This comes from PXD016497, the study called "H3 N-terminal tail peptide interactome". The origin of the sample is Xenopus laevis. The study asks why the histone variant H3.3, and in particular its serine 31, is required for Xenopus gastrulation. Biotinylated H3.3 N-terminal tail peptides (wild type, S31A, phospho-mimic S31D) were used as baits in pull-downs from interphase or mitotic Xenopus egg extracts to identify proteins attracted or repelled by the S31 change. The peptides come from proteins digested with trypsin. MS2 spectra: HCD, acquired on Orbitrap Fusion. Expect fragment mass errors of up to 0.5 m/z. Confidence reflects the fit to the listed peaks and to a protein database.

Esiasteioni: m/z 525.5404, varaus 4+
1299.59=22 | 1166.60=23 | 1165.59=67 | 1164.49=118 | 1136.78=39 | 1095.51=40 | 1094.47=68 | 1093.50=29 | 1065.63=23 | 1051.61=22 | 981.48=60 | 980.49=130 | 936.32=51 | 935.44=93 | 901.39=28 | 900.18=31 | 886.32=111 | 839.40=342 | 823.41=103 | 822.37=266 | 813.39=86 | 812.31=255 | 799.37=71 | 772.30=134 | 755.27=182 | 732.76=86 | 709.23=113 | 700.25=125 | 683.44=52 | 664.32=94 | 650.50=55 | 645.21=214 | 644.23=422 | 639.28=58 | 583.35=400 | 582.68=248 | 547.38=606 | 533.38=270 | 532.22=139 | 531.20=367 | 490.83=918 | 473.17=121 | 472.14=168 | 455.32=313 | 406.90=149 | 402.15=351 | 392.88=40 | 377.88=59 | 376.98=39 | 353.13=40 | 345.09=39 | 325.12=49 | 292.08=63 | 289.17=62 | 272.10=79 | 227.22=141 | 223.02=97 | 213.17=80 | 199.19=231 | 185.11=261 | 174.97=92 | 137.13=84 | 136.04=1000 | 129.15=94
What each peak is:
ion	m/z
y1 +R	174.97
y2 +N	289.17
y3 +L	402.15
y4 +E	531.20
y5 +L	644.23
y6 +Q	772.30
y7 +Y	935.44
y12++	709.23
b5	683.44
b6 +E	812.31
b6++	406.90
b7++ +P	455.32
b8 +A	980.49
b8++	490.83
b9 +L	1093.50
b9++	547.38
b10 +A	1164.49
b10++	582.68
b11++ +Y	664.32
y2-NH3	272.10
y6-NH3	755.27
y12-NH3++ or y12-H2O++	700.25
imm Y	136.04
y4 isotope	532.22
y5 isotope	645.21
b6 isotope	813.39
y7 isotope	936.32
b8 isotope	981.48
b10 isotope	1165.59
Leading candidate: IYRHLEPALAYQLELNR (firm)
Modified residues: none | Theoretical neutral mass: 2098.1324 Da | Mass error: +0.1 ppm | Cleavages seen: 12 of 16 | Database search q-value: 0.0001 | Protein's organism: Xenopus laevis | Neutral mass: 2098.132 Da | Order not fixed by the main ion series: I1-L5